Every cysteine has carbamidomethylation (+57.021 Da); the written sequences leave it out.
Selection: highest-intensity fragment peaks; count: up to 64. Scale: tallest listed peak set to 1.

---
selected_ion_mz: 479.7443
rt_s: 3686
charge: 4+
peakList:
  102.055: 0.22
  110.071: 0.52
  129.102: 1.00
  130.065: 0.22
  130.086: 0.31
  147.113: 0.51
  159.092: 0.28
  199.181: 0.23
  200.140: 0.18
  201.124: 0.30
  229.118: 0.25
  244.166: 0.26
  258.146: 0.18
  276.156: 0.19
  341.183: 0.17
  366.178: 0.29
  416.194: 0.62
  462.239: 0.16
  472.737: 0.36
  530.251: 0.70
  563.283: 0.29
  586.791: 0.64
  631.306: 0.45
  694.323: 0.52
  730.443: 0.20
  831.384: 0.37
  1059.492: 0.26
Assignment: TKEGTNIIDLHMTWEK
Posterior probability: 99%
PTMs: none
Molecular formula: C84H134N22O27S
Theoretical neutral mass: 1914.9509 Da
Mass error: -1.5 ppm
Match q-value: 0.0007
Precursor neutral mass: 1914.948 Da
Ions assigned:
m/z 147.113: y1
m/z 276.156: y2
m/z 462.239: y3
m/z 563.283: y4
m/z 694.323: y5
m/z 831.384: y6
m/z 416.194: y6^2+
m/z 472.737: y7^2+
m/z 1059.492: y8
m/z 530.251: y8^2+
m/z 586.791: y9^2+
m/z 631.306: b6
m/z 129.102: y1-H2O
m/z 130.086: y1-NH3
m/z 258.146: y2-H2O
m/z 341.183: b3-H2O
m/z 201.124: ID-CO internal
m/z 229.118: ID internal
m/z 366.178: DLH internal
m/z 102.055: imm E
m/z 110.071: imm H
m/z 159.092: imm W

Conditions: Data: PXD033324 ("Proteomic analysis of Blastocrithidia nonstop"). Protease used: trypsin. Run on LTQ Orbitrap Elite, fragmented with HCD.